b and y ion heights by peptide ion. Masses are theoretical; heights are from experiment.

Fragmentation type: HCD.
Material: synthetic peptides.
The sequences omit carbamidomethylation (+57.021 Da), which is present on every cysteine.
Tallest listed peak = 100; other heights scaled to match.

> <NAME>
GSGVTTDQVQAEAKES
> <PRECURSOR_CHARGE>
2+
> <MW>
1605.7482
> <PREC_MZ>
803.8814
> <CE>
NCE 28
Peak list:
> 106.050 2.0 "y1+"
> 145.061 4.0 "b2+"
> 202.082 15.0 "b3+"
> 235.092 8.0 "y2+"
> 301.151 45.0 "b4+"
> 363.187 60.0 "y3+"
> 402.198 30.0 "b5+"
> 434.225 67.0 "y4+"
> 503.246 9.0 "b6+"
> 563.267 40.0 "y5+"
> 603.286 3.0 "y11++"
> 618.273 11.0 "b7+"
> 634.304 63.0 "y6+"
> 653.810 12.0 "y12++"
> 703.344 4.0 "y13++"
> 731.855 4.0 "y14++"
> 746.332 13.0 "b8+"
> 751.360 7.0 "b15++"
> 762.363 51.0 "y7+"
> 845.400 18.0 "b9+"
> 861.431 29.0 "y8+"
> 973.458 13.0 "b10+"
> 989.490 22.0 "y9+"
> 1044.496 9.0 "b11+"
> 1104.517 45.0 "y10+"
> 1173.538 10.0 "b12+"
> 1205.564 58.0 "y11+"
> 1244.575 9.0 "b13+"
> 1306.612 100.0 "y12+"
> 1372.670 2.0 "b14+"
> 1462.702 3.0 "y14+"

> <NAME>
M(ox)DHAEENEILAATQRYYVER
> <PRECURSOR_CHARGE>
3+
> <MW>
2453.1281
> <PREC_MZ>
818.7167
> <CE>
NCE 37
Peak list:
> 175.119 73.0 "y1+"
> 263.070 5.0 "b2+"
> 304.162 8.0 "y2+"
> 400.129 30.0 "b3+"
> 403.230 3.0 "y3+"
> 471.166 12.0 "b4+"
> 486.672 2.0 "b8++"
> 507.262 3.0 "y7++"
> 557.786 3.0 "y8++"
> 566.293 10.0 "y4+"
> 593.304 7.0 "y9++"
> 600.208 4.0 "b5+"
> 628.823 11.0 "y10++"
> 685.365 15.0 "y11++"
> 729.357 17.0 "y5+"
> 741.907 24.0 "y12++"
> 806.428 11.0 "y13++"
> 843.294 5.0 "b7+"
> 863.450 35.0 "y14++"
> 927.971 48.0 "y15++"
> 972.336 9.0 "b8+"
> 992.492 90.0 "y16++"
> 1028.011 100.0 "y17++"
> 1085.420 3.0 "b9+"
> 1096.540 12.0 "y18++"
> 1369.722 3.0 "y11+"

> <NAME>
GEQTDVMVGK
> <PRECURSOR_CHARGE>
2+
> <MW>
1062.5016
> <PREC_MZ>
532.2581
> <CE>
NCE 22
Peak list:
> 147.113 4.0 "y1+"
> 187.071 61.0 "b2+"
> 204.134 62.0 "y2+"
> 303.203 24.0 "y3+"
> 315.130 31.0 "b3+"
> 416.178 15.0 "b4+"
> 434.243 28.0 "y4+"
> 439.226 100.0 "y8++"
> 503.747 5.0 "y9++"
> 531.205 6.0 "b5+"
> 533.312 15.0 "y5+"
> 630.273 8.0 "b6+"
> 648.339 34.0 "y6+"
> 749.386 96.0 "y7+"
> 761.313 10.0 "b7+"
> 877.445 67.0 "y8+"

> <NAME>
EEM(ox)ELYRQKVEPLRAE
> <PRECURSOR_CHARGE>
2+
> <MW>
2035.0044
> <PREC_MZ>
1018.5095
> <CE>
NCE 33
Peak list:
> 219.098 1.2 "y2+"
> 259.092 7.0 "b2+"
> 375.199 8.1 "y3+"
> 406.128 2.3 "b3+"
> 488.283 2.3 "y4+"
> 535.170 3.5 "b4+"
> 585.336 100.0 "y5+"
> 613.354 4.7 "y10++"
> 694.886 4.7 "y11++"
> 714.378 14.0 "y6+"
> 751.428 30.2 "y12++"
> 774.872 2.3 "b12++"
> 813.446 10.5 "y7+"
> 815.949 11.6 "y13++"
> 889.467 10.5 "y14++"
> 909.464 7.0 "b14++"
> 941.541 12.8 "y8+"
> 944.983 5.8 "b15++"
> 953.988 11.6 "y15++"
> 967.419 2.3 "b7+"
> 1069.600 15.1 "y9+"
> 1451.683 7.0 "b11+"

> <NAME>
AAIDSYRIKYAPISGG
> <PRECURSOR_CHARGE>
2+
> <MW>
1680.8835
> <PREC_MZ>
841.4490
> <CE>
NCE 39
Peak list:
> 133.061 13.0 "y2+"
> 143.081 41.0 "b2+"
> 220.093 36.0 "y3+"
> 256.166 13.0 "b3+"
> 333.177 9.0 "y4+"
> 371.193 9.0 "b4+"
> 430.230 45.0 "y5+"
> 458.225 7.0 "b5+"
> 501.267 9.0 "y6+"
> 591.319 7.0 "b10++"
> 612.840 4.0 "y11++"
> 621.288 3.0 "b6+"
> 626.838 15.0 "b11++"
> 675.364 3.0 "b12++"
> 777.389 45.0 "b7+"
> 792.425 2.0 "y8+"
> 890.473 16.0 "b8+"
> 1018.568 39.0 "b9+"
> 1061.610 4.0 "y10+"
> 1181.631 31.0 "b10+"
> 1224.674 100.0 "y11+"
> 1252.668 34.0 "b11+"
> 1311.706 14.0 "y12+"
> 1426.733 13.0 "y13+"
> 1539.817 3.0 "y14+"

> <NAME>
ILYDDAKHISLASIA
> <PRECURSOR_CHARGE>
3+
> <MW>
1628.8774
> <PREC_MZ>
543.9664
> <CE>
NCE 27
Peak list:
> 203.139 19.0 "y2+"
> 227.175 92.9 "b2+"
> 390.239 7.1 "b3+"
> 505.266 4.8 "b4+"
> 578.803 10.7 "b10++"
> 620.293 2.4 "b5+"
> 635.346 16.7 "b11++"
> 670.864 29.8 "b12++"
> 702.362 14.3 "y13++"
> 714.380 100.0 "b13++"
> 758.904 3.6 "y14++"
> 770.922 4.8 "b14++"
> 1069.568 3.6 "b9+"
> 1156.600 2.4 "b10+"

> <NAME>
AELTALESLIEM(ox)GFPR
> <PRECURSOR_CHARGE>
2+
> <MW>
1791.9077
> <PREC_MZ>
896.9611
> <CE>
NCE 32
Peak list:
> 175.119 11.0 "y1+"
> 201.087 91.0 "b2+"
> 272.172 100.0 "y2+"
> 314.171 54.0 "b3+"
> 415.219 46.0 "b4+"
> 419.240 15.0 "y3+"
> 476.262 36.0 "y4+"
> 486.256 44.0 "b5+"
> 533.273 2.0 "y9++"
> 599.340 19.0 "b6+"
> 623.297 29.0 "y5+"
> 728.383 10.0 "b7+"
> 752.340 60.0 "y6+"
> 815.415 7.0 "b8+"
> 865.424 71.0 "y7+"
> 928.499 4.0 "b9+"
> 978.508 34.0 "y8+"
> 1041.583 1.0 "b10+"
> 1065.540 93.0 "y9+"
> 1194.582 96.0 "y10+"
> 1307.666 67.0 "y11+"
> 1317.661 2.0 "b12+"
> 1378.703 36.0 "y12+"
> 1479.751 18.0 "y13+"
> 1592.835 2.0 "y14+"

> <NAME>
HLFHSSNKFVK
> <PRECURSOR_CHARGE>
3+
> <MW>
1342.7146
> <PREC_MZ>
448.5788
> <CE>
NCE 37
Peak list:
> 147.113 67.0 "y1+"
> 246.181 18.0 "y2+"
> 251.150 100.0 "b2+"
> 268.142 38.0 "b4++"
> 311.658 14.0 "b5++"
> 355.174 11.0 "b6++"
> 393.250 16.0 "y3+"
> 398.219 56.0 "b3+"
> 405.229 3.0 "y7++"
> 412.196 6.0 "b7++"
> 473.759 10.0 "y8++"
> 476.243 15.0 "b8++"
> 521.345 6.0 "y4+"
> 535.278 15.0 "b4+"
> 549.778 8.0 "b9++"
> 622.310 5.0 "b5+"
> 709.342 3.0 "b6+"
> 722.420 8.0 "y6+"
> 809.452 15.0 "y7+"
> 823.385 7.0 "b7+"
> 946.510 3.0 "y8+"

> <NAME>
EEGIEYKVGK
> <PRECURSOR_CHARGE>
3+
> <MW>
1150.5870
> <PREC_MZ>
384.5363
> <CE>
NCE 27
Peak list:
> 147.113 13.0 "y1+"
> 204.134 37.0 "y2+"
> 216.152 5.0 "y4++"
> 259.092 4.0 "b2+"
> 297.684 35.0 "y5++"
> 303.203 40.0 "y3+"
> 316.114 1.0 "b3+"
> 362.205 32.0 "y6++"
> 418.747 16.0 "y7++"
> 429.198 1.0 "b4+"
> 431.298 28.0 "y4+"
> 447.258 63.0 "y8++"
> 511.779 5.0 "y9++"
> 594.361 57.0 "y5+"
> 723.404 100.0 "y6+"

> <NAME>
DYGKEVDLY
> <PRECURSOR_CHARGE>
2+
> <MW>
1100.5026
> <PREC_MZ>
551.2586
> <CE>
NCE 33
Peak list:
> 182.081 100.0 "y1+"
> 279.098 6.0 "b2+"
> 295.165 8.0 "y2+"
> 464.214 4.0 "b4+"
> 593.257 14.0 "b5+"
> 692.325 25.0 "b6+"
> 807.352 49.0 "b7+"
> 823.420 19.0 "y7+"
> 920.436 17.0 "b8+"